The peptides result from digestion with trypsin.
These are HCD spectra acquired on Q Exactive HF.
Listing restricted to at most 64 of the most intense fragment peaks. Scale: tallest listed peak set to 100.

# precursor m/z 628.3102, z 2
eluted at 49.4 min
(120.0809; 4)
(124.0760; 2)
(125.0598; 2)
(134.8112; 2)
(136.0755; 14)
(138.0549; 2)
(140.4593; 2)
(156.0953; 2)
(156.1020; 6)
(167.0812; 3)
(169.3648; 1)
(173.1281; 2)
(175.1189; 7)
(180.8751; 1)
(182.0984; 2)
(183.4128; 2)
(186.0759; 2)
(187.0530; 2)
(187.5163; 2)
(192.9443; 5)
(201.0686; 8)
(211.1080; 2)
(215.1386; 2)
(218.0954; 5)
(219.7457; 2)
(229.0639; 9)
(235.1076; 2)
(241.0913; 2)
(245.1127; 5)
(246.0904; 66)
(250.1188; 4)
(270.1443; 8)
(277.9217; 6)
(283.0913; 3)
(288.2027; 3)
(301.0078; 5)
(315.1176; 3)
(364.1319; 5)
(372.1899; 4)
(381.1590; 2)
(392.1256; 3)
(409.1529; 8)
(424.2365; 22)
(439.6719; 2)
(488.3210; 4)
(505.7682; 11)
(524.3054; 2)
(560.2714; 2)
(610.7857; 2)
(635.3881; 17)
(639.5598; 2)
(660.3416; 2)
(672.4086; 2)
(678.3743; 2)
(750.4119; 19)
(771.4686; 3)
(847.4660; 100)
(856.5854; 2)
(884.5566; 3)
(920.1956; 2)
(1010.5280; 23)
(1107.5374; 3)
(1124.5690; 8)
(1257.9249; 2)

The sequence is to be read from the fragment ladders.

The precursor sits at m/z 628.3102 with charge 2+, so the neutral mass is 1254.606 Da.

y ladder as read from the C-terminus, with water plus a proton (19.018) as the base:
y1 175.1189: +156.1011 = R
y2 288.2027: +113.0838 = L/I
y? 488.3210: +200.1183 = a gap consistent with L/I + S, or T + V
y? 635.3881: +147.0671 = F
y? 750.4119: +115.0238 = D
y? 847.4660: +97.0541 = P
y? 1010.5280: +163.0620 = Y
y? 1124.5690: +114.0410 = N
From the final y ion to the whole peptide (MH+): 131.04 = M

Reading from the N-terminal end, the b series starts at a proton (1.007):
b2 246.0904: +245.0831 = a gap consistent with M + N
b3 409.1529: +163.0625 = Y

Partial sequence: MNYPDF[gap 200.1183]LR. L stands for leucine or isoleucine, which have the same mass.

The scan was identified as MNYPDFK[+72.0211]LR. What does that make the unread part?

K[+72.0211] accounts for the 200.1183 gap (calc. 200.116).
Peptide mass: 1254.607 Da (calculated).

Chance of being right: 90%
Ions assigned:
* 120.0809 = F immonium
* 136.0755 = Y immonium
* 175.1189 = y1+
* 218.0954 = a2+
* 229.0639 = b2-NH3+
* 246.0904 = b2+
* 288.2027 = y2+
* 381.1590 = a3+
* 392.1256 = b3-NH3+
* 409.1529 = b3+
* 424.2365 = y6++
* 488.3210 = y3+
* 505.7682 = y7++
* 560.2714 = internal PDFK[+72.0211]
* 635.3881 = y4+
* 750.4119 = y5+
* 847.4660 = y6+
* 1010.5280 = y7+
* 1107.5374 = y8-NH3+
* 1124.5690 = y8+